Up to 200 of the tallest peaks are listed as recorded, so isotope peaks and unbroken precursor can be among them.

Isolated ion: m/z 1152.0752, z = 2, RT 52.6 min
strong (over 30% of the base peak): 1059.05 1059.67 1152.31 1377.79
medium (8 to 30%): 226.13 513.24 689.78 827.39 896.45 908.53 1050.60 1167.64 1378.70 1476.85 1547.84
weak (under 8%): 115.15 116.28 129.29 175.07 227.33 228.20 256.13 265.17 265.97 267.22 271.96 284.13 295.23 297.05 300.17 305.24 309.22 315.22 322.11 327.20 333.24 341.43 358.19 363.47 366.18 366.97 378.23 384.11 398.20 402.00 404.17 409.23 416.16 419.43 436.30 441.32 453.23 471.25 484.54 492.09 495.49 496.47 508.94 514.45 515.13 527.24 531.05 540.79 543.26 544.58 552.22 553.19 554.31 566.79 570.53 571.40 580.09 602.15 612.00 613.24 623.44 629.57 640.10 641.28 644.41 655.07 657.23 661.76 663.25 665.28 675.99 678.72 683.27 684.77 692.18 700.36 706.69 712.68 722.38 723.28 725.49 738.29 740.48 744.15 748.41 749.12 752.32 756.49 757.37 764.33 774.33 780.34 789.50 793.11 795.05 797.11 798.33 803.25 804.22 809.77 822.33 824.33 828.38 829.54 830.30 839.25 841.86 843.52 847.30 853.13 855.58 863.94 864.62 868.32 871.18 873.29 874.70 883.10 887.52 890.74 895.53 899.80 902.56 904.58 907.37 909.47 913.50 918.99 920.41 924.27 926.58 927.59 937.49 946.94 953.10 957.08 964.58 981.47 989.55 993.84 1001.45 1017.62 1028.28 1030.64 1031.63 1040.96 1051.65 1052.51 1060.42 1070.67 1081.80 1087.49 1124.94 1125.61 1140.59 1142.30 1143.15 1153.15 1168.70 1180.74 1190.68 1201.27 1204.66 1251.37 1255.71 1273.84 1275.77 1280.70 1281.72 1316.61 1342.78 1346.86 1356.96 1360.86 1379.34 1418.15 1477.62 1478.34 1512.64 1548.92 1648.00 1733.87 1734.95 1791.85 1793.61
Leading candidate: ADPQTGSVAVPIHQTTSYQFR (99%)
Modifications: none
Molecular formula: C101H155N29O33
Explained intensity: 34%
Observed mass: 2302.136 Da
Residues the ladder does not order: A1-D2, P3-T5, G6-S7, S17-R21
Fragment matches:
- 305.24: y2-NH3
- 513.24: b5
- 657.23: b7
- 689.78: y11++
- 700.36: y5
- 756.49: b8
- 757.37: b8 isotope
- 827.39: b9
- 828.38: b9 isotope
- 896.45: y16++
- 902.56: y7
- 908.53: b10-H2O
- 926.58: b10
- 927.59: b10 isotope
- 1030.64: y8
- 1031.63: y8 isotope
- 1059.05: y19++
- 1167.64: y9
- 1168.70: y9 isotope
- 1255.71: b13-H2O
- 1273.84: b13
- 1280.70: y10
- 1377.79: y11
- 1378.70: y11 isotope
- 1476.85: y12
- 1547.84: y13
- 1548.92: y13 isotope

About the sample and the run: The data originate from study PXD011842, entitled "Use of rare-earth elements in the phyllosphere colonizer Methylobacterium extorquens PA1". The material is from Methylorubrum extorquens PA1. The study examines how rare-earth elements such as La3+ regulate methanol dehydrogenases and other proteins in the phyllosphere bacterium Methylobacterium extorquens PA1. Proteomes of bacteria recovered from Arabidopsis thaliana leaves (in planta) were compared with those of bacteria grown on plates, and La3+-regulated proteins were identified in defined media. Experimental condition: strain: PA1; material: bacterial cells; setting: in planta (Arabidopsis thaliana phyllosphere). Proteolytic enzyme: trypsin. Instrument: Orbitrap Fusion, HCD. Fragment m/z values are accurate only to about 0.5.